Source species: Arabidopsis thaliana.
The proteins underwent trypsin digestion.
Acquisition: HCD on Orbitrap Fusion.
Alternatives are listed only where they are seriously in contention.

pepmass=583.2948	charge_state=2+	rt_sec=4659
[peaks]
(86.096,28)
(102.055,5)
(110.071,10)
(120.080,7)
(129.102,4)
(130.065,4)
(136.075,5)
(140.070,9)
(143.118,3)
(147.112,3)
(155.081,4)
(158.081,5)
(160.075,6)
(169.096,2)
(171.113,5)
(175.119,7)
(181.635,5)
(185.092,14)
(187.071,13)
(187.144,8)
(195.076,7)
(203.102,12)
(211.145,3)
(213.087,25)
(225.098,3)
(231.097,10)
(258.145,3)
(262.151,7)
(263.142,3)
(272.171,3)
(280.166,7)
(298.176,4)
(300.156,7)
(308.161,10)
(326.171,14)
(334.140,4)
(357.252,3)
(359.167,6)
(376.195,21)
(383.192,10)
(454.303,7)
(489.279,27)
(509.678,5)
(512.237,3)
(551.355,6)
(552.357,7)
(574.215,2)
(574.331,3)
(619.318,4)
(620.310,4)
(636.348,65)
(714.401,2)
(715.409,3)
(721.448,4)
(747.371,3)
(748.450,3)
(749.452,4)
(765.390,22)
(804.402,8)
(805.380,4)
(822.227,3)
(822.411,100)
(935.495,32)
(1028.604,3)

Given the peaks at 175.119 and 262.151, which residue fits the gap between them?
A gap of 87.032 fits serine (S), residue mass 87.032.

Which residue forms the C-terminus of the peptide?
It is arginine (R).

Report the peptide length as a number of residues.
It contains 10 residues.

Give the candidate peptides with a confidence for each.
ETLGEFLNSR [very high]

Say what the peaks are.
mz,ion
822.41,y7+
636.35,y5+
935.50,y8+
86.10,imm L/I
489.28,y4+
213.09,b2-H2O+
765.39,y6+
376.20,y3+
326.17,b3-H2O+
187.07,internal-GE
203.10,a2+
231.10,b2+
804.40,y7-H2O+
300.16,internal-LGE
262.15,y2+
175.12,y1+
120.08,imm F
359.17,y3-NH3+
102.06,a1+
171.11,internal-LG
334.14,internal-GEF
805.38,y7-NH3+
619.32,y5-NH3+
512.24,b5-H2O+
143.12,internal-LG-CO

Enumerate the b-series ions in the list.
b2.